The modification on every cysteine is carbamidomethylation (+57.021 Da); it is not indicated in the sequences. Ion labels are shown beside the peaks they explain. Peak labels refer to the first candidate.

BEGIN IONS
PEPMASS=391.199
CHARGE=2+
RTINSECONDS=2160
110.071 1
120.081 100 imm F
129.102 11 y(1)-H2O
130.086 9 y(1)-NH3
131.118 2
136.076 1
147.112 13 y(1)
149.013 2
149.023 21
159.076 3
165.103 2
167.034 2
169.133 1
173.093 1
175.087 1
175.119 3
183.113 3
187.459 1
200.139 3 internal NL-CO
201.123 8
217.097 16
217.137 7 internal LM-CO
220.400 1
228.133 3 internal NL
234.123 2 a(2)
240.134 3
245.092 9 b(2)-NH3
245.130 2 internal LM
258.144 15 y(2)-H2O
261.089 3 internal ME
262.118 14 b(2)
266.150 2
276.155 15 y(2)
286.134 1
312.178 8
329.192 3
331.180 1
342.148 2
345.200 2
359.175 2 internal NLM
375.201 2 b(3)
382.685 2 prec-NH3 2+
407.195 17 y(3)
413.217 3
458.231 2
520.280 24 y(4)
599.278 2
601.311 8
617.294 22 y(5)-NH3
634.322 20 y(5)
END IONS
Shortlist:
  FNLMEK	98%
Molecular formula: C35H56N8O10S
Share of listed intensity explained: 73%
Bond coverage: 5 of 5
Neutral mass: 780.383 Da

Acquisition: Material from Homo sapiens was analysed. Fragmentation type: HCD.